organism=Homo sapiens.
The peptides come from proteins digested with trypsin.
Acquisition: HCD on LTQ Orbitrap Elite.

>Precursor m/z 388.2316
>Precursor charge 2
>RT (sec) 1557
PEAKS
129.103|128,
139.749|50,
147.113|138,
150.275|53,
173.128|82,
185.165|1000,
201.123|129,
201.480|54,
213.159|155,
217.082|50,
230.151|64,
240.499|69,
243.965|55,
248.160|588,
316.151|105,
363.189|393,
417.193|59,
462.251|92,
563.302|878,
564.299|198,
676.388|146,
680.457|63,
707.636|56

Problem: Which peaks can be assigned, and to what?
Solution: y(1) +K 147.113, y(2) +T 248.160, y(3) +D 363.189, y(4) +V 462.251, y(5) +T 563.302, y(6) +I 676.388, b(2) +VI 213.159, y(1)-18 129.103, y(2)-18 230.151, a(2) 185.165, int TV-28 173.128, int TV 201.123, int DT 217.082, int TVD 316.151

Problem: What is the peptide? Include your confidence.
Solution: VITVDTK [0.99]

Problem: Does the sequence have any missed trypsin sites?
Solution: No site was missed.

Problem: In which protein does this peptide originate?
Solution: Filamin-A (FLNA, P21333), residues 1671 to 1677.